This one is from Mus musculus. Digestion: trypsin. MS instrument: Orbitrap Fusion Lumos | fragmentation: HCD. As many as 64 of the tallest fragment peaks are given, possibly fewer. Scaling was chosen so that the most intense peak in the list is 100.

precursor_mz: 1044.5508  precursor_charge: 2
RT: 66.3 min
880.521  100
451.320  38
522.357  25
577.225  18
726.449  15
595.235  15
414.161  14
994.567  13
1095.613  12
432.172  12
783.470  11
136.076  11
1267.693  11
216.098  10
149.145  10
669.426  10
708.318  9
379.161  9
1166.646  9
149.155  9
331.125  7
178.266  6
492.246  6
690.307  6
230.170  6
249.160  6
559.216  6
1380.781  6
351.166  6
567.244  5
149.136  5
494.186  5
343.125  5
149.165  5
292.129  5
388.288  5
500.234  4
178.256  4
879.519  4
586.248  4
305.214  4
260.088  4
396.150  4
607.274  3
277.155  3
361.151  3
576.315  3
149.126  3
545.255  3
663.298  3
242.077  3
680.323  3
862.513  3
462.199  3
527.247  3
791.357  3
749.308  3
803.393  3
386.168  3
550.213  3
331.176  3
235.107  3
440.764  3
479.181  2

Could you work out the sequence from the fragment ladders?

For precursor m/z 1044.5508 and charge 2+: neutral mass 2087.087 Da.

y series from the C-terminal end, starting value H2O + H+ (19.018):
y1 451.320: +432.302 = K(+304.21)
y2 522.357: +71.037 = A
y3 669.426: +147.069 = F
y4 726.449: +57.023 = G
y5 783.470: +57.021 = G
y6 880.521: +97.051 = P
y7 994.567: +114.046 = N
y8 1095.613: +101.046 = T
y9 1166.646: +71.033 = A
y10 1267.693: +101.047 = T
y11 1380.781: +113.088 = L/I
Gap from the last y ion to MH+: 707.31 = unidentified residues

b ladder, starting at 1.007 for a proton, read from the N-terminus:
b? 432.172: +431.165 = unidentified residues
b? 595.235: +163.063 = Y
b? 708.318: +113.083 = L/I

Putting the steps together: <gap 431.165>YLLTATNPGGFAK[TMTpro]. This is not a full sequence. Mass does not tell L from I, so L stands for either.

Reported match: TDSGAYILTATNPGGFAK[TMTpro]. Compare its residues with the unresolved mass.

431.165 Da is TDSGA, whose residues add up to 431.165.
Calculated mass 2087.086 Da; observed 2087.087 Da.

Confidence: very high
Peaks accounted for: 136.076 imm. Y, 216.098 int. TN, 235.107 int. AY, 242.077 int. DSG-H2O, 249.160 int. YI-CO, 260.088 int. DSG, 277.155 int. YI, 292.129 int. GAY, 305.214 whole tag, 331.125 int. DSGA, 343.125 b4-H2O, 379.161 int. SGAY, 414.161 b5-H2O, 432.172 b5, 451.320 y1, 522.357 y2, 567.244 a6, 577.225 b6-H2O, 595.235 b6, 669.426 y3, 680.323 a7, 690.307 b7-H2O, 708.318 b7, 726.449 y4, 783.470 y5, 803.393 b8-H2O, 880.521 y6, 994.567 y7, 1095.613 y8, 1166.646 y9, 1267.693 y10, 1380.781 y11